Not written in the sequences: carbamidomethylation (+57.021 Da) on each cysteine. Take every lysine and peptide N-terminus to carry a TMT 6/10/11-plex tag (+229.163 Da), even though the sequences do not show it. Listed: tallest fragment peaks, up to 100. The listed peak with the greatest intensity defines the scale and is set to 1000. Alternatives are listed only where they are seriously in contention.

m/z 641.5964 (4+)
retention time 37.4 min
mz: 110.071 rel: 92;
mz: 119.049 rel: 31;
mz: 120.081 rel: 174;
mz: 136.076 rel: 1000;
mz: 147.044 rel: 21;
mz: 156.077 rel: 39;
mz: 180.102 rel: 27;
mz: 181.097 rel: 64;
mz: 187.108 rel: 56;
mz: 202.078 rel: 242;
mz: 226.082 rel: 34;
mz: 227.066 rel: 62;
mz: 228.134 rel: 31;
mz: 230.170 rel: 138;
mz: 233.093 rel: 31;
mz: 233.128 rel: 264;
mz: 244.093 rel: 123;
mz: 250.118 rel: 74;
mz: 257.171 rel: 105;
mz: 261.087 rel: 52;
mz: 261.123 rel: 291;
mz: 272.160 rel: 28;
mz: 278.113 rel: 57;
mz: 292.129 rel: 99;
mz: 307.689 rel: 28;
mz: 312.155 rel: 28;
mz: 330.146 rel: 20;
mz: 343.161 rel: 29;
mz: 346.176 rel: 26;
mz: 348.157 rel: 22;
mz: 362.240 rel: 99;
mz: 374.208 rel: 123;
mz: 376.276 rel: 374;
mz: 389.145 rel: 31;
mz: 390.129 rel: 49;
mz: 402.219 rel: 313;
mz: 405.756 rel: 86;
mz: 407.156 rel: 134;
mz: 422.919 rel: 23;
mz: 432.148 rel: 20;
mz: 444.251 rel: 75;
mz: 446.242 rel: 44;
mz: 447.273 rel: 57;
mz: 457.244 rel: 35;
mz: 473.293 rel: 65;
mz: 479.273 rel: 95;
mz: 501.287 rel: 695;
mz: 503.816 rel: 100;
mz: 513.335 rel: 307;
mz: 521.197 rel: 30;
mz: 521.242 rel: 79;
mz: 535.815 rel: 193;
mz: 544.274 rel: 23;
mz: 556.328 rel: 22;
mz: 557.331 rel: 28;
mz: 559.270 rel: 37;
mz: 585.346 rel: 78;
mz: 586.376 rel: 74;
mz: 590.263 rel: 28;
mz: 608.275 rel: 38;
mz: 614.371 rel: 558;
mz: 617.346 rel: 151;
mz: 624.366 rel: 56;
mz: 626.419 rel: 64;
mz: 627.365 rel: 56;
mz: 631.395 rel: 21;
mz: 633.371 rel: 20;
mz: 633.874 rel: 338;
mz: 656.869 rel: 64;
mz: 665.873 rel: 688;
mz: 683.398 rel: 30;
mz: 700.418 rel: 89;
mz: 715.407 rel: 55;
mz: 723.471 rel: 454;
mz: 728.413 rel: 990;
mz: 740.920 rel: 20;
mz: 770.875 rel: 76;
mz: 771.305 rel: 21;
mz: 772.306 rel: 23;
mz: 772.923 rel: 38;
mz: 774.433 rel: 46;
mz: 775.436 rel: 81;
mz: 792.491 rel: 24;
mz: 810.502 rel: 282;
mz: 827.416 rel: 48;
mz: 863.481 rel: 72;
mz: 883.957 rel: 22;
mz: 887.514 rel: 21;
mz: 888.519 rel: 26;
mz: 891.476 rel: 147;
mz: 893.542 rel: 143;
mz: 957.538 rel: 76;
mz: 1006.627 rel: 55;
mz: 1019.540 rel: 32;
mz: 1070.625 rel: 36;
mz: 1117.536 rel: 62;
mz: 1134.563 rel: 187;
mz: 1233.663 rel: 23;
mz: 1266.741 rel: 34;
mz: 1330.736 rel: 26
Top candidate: GDVLNYQDVPYLM(+15.99)SPLHK
How sure: high, 99%
Runners-up: n/a
Modified residues: oxidation on M13; Formula: C111[13C]8H185N25[15N]2O33S; Explained intensity: 85%; Bonds covered: 16 of 17; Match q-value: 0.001; Precursor neutral mass: 2562.356 Da; Residues the ladder does not order: G1-D2
Peak labels:
mz,ion
376.276,y1
513.335,y2
257.171,y2^2
626.419,y3
723.471,y4
362.240,y4^2
810.502,y5
405.756,y5^2
957.538,y6
479.273,y6^2
1070.625,y7
535.815,y7^2
617.346,y8^2
1330.736,y9
665.873,y9^2
444.251,y9^3
715.407,y10^2
772.923,y11^2
402.219,b2
501.287,b3
614.371,b4
728.413,b5
891.476,b6
1019.540,b7
1134.563,b8
792.491,y5-H2O
893.542,y6-CH4SO
447.273,y6-CH4SO^2
1006.627,y7-CH4SO
503.816,y7-CH4SO^2
585.346,y8-CH4SO^2
1266.741,y9-CH4SO
633.874,y9-CH4SO^2
656.869,y9-H2O^2
740.920,y11-CH4SO^2
1117.536,b8-NH3
473.293,a3
586.376,a4
700.418,a5
863.481,a6
228.134,int LN
233.128,int PY-CO
244.093,int QD
250.118,int NY-CO
261.123,int PY
278.113,int NY
292.129,int YQ
312.155,int DVP
330.146,int LM(+15.99)S-H2O
343.161,int QDV
348.157,int LM(+15.99)S
374.208,int PYL
407.156,int YQD
521.197,int NYQD
521.242,int PYLM(+15.99)
608.275,int PYLM(+15.99)S
110.071,imm H
136.076,imm Y
230.170,intact tag

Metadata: Species: Chryseobacterium sp. P567. Cells lysed in 8 M urea/1% SDS with sonication, BCA quantified, reduced, alkylated, digested; peptides TMT-labelled, pooled, fractionated by high-pH C18 UPLC; fractions analysed on Orbitrap Exploris 480. Sample details: strain: WX1; material: cells; time: 24 h; medium: doxycycline degradation medium. Digestion of the proteins employed trypsin. Precursors were fragmented using HCD; instrument: Orbitrap Exploris 480.